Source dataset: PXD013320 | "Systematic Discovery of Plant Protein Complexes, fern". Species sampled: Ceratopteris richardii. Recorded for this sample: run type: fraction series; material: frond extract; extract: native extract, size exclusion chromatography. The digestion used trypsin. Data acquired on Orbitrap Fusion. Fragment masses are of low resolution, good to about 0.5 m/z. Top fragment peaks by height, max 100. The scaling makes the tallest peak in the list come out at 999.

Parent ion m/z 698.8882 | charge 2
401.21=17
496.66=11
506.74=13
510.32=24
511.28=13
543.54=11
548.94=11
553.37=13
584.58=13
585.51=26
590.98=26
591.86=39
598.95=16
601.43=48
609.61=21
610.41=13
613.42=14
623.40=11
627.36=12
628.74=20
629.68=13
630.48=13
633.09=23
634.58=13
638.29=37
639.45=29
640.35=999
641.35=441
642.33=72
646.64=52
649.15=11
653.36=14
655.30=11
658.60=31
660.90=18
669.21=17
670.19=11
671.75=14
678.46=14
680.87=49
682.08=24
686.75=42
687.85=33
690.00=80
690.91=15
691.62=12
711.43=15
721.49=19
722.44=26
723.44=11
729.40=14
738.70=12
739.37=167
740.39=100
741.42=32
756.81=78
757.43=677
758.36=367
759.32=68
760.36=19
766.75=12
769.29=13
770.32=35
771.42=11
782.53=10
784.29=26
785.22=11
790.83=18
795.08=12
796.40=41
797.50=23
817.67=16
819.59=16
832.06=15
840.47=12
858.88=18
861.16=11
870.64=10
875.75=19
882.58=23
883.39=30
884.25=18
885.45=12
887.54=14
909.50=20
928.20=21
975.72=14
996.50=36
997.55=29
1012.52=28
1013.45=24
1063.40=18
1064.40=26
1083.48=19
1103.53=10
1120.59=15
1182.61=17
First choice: SLAESLGVPPGLGLS
ID confidence: good, 90%
Elemental formula: C62H105N15O21
Calculated mass: 1395.7609 Da
Mass error: +0.6 ppm
Share of listed intensity explained: 64%
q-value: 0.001
Protein's organism: Ceratopteris richardii
Fragment annotation: y7 640.35, b8 757.43, y7 iso1 641.35, b8 iso1 758.36, y8 739.37, y8 iso1 740.39, parent-H2O++ 690.00, b6 601.43, y9 796.40, y11 996.50, y11 iso1 997.55, y9 iso1 797.50, y10 909.50